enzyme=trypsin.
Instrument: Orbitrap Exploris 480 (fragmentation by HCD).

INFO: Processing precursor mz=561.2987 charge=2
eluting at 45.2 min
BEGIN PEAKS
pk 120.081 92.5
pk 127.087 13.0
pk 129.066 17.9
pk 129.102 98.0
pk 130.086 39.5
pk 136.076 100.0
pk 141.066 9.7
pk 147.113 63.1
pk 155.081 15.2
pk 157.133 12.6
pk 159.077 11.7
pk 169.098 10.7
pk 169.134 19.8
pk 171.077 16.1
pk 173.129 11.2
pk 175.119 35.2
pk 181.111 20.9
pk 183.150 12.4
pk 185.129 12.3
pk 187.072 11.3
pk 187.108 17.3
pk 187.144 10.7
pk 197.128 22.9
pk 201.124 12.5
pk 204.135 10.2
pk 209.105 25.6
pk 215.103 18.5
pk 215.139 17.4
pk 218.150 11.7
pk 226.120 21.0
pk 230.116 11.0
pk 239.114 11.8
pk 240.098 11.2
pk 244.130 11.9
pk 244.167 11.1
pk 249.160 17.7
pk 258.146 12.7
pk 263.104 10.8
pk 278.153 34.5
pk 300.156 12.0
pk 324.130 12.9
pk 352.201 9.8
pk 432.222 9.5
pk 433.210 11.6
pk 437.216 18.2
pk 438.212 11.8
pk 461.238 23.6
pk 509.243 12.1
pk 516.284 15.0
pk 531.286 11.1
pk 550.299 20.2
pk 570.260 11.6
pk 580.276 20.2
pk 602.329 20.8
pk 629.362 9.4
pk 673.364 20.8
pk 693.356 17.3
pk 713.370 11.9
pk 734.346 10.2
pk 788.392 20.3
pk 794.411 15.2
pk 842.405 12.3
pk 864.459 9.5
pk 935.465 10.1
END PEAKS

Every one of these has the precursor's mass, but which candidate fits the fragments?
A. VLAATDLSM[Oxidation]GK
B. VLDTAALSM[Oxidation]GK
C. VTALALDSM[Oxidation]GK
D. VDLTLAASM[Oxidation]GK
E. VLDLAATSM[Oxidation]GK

D (VDLTLAASM[Oxidation]GK). Totals of matched b and y ions: 2 for A, 4 for B, 4 for C, 7 for D and 3 for E.

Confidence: secure, 99%
Ions assigned: 129.102 (y1-H2O); 130.086 (y1-NH3); 147.113 (y1); 187.108 (a2); 204.135 (y2); 215.103 (b2); 509.243 (y5); 580.276 (y6); 629.362 (y7-CH4SO); 693.356 (y7); 794.411 (y8)
Likely co-fragmented peptide: HADLIYEMK/2 at m/z 560.28, with 209.105 (b2); 278.153 (y2); 324.130 (b3); 437.216 (b4); 550.299 (b5); 570.260 (y4); 842.405 (b7)